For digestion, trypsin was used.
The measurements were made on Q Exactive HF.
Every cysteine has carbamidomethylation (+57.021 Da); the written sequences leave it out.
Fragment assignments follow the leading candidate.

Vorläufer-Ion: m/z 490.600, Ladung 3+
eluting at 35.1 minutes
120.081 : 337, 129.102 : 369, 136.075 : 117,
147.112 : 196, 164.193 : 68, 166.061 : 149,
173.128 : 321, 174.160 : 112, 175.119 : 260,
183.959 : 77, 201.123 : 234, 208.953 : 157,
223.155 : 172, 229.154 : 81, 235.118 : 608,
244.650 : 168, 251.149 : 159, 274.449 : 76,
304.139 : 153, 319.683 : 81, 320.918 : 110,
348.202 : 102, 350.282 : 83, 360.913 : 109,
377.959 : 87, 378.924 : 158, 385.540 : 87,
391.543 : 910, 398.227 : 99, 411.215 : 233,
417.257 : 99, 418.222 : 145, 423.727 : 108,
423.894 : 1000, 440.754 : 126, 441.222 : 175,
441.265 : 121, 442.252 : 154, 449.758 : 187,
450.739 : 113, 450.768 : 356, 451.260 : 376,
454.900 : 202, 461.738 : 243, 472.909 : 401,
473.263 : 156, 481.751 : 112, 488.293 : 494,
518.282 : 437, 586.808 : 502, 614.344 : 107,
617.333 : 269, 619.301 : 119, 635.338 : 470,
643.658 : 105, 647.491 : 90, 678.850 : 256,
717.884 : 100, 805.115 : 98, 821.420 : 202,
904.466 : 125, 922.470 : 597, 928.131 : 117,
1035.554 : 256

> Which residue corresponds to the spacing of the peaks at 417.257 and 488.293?
Spacing 71.036 -> alanine (A), residue mass 71.037.

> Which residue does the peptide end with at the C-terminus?
R = arginine.

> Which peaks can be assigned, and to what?
175.119 y(1) +R
417.257 y(3) +NK
488.293 y(4) +A
244.650 y(4)²⁺
617.333 y(5) +E
821.420 y(7) +GF
411.215 y(7)²⁺
922.470 y(8) +T
461.738 y(8)²⁺
1035.554 y(9) +I
518.282 y(9)²⁺
586.808 y(10)²⁺ +H
391.543 y(10)³⁺
635.338 y(11)²⁺ +P
423.894 y(11)³⁺
678.850 y(12)²⁺ +S
201.123 b(2) +LS
904.466 y(8)-H2O
418.222 b(8)-H2O²⁺
173.128 a(2)
348.202 internal PHI
120.081 immonium F

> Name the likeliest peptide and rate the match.
LSPHITGFEANKR
Confidence in the match: very high
Alternatives: none found